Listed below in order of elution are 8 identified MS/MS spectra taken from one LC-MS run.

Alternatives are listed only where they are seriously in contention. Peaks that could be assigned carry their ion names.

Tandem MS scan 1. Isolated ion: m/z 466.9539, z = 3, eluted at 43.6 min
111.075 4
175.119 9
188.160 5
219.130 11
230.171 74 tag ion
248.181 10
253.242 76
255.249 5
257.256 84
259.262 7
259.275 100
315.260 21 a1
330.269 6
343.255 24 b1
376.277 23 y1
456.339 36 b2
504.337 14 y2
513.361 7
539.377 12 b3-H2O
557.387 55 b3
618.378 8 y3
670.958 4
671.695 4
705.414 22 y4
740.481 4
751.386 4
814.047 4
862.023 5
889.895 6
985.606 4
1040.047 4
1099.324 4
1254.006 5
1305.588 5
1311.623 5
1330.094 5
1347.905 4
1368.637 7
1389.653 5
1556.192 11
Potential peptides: {"[TMT6plex]-IITHSNQK[TMT6plex]": "high"}
Modified residues: a TMT 6/10/11-plex tag on the N-terminus and a TMT 6/10/11-plex tag on K8 | Precursor mass error: +0.2 ppm | Intensity explained: 41% | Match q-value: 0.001 | Source protein: Chromodomain-helicase-DNA-binding protein 2 (MGAL_10B041043, A0A8B6CRN0) | Observed mass: 1397.840 Da

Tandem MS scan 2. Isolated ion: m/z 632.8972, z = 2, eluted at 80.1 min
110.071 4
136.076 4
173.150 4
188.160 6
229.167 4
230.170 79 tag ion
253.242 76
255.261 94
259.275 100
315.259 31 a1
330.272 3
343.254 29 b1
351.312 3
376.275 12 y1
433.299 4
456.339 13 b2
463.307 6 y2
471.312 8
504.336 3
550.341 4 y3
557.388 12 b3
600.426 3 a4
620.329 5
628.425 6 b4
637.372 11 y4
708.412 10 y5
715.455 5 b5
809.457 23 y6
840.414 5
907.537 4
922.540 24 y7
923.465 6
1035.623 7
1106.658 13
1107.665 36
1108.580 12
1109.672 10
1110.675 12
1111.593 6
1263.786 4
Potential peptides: {"[TMT6plex]-IITASSSK[TMT6plex]": "high"}
Modified residues: a TMT 6/10/11-plex tag on the N-terminus and a TMT 6/10/11-plex tag on K8 | Precursor mass error: -0.4 ppm | Intensity explained: 38% | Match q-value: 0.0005 | Source protein: KN motif and ankyrin repeat domain-containing protein 1 (MGAL_10B043604, A0A8B6BFG0) | Observed mass: 1263.780 Da

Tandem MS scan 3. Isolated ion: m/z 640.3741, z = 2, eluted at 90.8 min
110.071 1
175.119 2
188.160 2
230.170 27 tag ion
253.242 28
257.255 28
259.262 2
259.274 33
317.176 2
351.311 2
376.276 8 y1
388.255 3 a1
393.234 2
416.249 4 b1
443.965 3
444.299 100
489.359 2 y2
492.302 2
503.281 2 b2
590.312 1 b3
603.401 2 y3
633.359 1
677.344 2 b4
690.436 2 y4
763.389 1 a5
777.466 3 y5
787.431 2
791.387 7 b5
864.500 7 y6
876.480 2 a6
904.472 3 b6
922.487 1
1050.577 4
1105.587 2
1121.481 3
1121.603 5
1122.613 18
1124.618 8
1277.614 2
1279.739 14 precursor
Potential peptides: {"[TMT6plex]-WSSSNIK[TMT6plex]": "fairly high"}
Modified residues: a TMT 6/10/11-plex tag on the N-terminus and a TMT 6/10/11-plex tag on K7 | Precursor mass error: -0.1 ppm | Intensity explained: 26% | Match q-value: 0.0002 | Source protein: Uncharacterized protein (MGAL_10B057428, A0A8B6DPA5) | Observed mass: 1278.734 Da

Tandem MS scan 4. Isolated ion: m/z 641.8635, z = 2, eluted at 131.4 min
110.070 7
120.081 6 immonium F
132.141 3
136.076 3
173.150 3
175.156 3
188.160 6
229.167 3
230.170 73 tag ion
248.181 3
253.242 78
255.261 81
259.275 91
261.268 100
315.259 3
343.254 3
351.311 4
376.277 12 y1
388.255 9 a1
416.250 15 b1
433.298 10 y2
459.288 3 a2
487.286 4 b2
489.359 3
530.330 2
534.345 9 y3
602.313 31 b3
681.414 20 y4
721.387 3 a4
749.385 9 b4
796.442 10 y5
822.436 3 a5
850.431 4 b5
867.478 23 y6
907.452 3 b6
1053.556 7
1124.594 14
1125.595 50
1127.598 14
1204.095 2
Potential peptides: {"[TMT6plex]-WADFTGK[TMT6plex]": "high"}
Modified residues: a TMT 6/10/11-plex tag on the N-terminus and a TMT 6/10/11-plex tag on K7 | Precursor mass error: +0.1 ppm | Intensity explained: 34% | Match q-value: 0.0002 | Source protein: Serine/threonine-protein phosphatase 6 regulatory subunit 3 (MGAL_10B025671, A0A8B6H459) | Observed mass: 1281.712 Da

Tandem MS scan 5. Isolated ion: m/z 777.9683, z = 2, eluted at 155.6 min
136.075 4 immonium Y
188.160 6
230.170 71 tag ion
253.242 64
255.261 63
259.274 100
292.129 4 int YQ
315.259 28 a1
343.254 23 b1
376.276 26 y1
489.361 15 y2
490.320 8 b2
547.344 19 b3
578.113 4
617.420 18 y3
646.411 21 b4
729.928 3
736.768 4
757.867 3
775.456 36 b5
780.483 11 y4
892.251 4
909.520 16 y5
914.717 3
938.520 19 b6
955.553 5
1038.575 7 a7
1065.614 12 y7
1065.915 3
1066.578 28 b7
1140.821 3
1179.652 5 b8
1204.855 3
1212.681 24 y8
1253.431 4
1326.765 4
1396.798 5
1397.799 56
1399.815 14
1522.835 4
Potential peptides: {"[TMT6plex]-IFGVEYQIK[TMT6plex]": "high"}
Modified residues: a TMT 6/10/11-plex tag on the N-terminus and a TMT 6/10/11-plex tag on K9 | Precursor mass error: -0.2 ppm | Intensity explained: 53% | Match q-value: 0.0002 | Observed mass: 1553.922 Da

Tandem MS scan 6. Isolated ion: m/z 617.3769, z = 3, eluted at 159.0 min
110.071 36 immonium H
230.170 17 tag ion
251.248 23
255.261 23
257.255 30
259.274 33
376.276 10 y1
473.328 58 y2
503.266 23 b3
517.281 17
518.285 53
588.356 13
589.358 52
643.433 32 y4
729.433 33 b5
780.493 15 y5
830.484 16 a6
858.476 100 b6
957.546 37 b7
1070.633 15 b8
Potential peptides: {"[TMT6plex]-GSEILEVLHGLPK[TMT6plex]": "high"}
Modified residues: a TMT 6/10/11-plex tag on the N-terminus and a TMT 6/10/11-plex tag on K13 | Precursor mass error: +0.5 ppm | Intensity explained: 62% | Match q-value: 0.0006 | Source protein: 26S proteasome non-ATPase regulatory subunit 6 (MGAL_10B040323, A0A8B6GPF1) | Observed mass: 1849.109 Da

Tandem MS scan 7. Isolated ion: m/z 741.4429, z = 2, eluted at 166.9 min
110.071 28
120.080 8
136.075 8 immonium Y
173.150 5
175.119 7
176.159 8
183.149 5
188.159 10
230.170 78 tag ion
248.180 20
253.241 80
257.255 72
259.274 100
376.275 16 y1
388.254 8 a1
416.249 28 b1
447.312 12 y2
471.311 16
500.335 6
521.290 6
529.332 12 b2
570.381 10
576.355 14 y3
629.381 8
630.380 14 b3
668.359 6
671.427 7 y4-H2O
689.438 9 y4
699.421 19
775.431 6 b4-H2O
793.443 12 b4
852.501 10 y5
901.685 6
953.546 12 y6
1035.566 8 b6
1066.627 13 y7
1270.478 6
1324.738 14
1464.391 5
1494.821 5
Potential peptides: {"[TMT6plex]-WLTYIEAK[TMT6plex]": "high"}
Modified residues: a TMT 6/10/11-plex tag on the N-terminus and a TMT 6/10/11-plex tag on K8 | Precursor mass error: +1.1 ppm | Intensity explained: 37% | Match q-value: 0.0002 | Source protein: TIR domain-containing protein (MGAL_10B008032, A0A8B6H6R1) | Observed mass: 1480.871 Da

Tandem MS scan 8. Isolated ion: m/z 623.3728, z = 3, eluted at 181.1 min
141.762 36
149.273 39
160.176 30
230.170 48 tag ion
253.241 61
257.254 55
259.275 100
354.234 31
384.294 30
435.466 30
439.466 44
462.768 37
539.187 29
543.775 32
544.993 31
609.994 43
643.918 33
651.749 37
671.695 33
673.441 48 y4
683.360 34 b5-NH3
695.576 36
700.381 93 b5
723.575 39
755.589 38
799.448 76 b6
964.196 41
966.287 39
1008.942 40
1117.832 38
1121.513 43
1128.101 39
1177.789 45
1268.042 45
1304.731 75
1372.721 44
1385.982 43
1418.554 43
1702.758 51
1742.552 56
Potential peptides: {"[TMT6plex]-NEGLGVLPWSPLK[TMT6plex]": "fairly high"}
Modified residues: a TMT 6/10/11-plex tag on the N-terminus and a TMT 6/10/11-plex tag on K13 | Precursor mass error: -0.4 ppm | Intensity explained: 17% | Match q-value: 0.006 | Observed mass: 1867.097 Da

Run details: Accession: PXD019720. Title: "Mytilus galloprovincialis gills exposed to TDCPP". Source species: Mytilus galloprovincialis. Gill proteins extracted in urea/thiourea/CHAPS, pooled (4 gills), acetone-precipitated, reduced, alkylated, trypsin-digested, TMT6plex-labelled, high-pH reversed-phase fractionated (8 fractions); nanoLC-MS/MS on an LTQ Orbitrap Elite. Recorded for this sample: run type: fraction series; material: gills; mixed conditions: control, solvent control (acetone) and TDCPP 10 µg/L at 7 and 28 days; extract: high pH reversed-phase peptide fraction; fraction: fraction 7. Cleaved with trypsin. Spectrometer: LTQ Orbitrap Elite.